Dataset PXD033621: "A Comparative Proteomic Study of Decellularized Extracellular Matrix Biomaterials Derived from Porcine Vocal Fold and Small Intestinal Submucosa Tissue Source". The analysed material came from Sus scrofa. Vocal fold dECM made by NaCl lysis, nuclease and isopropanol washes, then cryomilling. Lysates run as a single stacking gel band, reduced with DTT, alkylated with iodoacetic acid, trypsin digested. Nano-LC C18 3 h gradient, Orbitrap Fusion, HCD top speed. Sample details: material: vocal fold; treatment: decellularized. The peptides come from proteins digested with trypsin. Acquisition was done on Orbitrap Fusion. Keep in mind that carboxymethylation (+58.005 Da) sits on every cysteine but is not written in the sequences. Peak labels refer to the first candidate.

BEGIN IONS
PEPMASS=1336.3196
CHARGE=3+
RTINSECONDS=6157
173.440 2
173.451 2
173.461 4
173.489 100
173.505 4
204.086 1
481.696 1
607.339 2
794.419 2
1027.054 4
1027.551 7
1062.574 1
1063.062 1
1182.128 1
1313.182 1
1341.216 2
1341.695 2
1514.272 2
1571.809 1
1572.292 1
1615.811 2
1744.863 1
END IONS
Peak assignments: 607.339 = y10^2+; 794.419 = y13^2+; 1027.054 = y18^2+; 1027.551 = y18^2+ M+1; 1062.574 = y19^2+; 1182.128 = y22^2+; 1514.272 = y28^2+; 1744.863 = y32^2+
Suggested sequence: GPYSNPYSNPYSGPYPAAAPPLSAPNYPTISRPLICR
Probability: 60%
Next best: none of these (prob. 40%)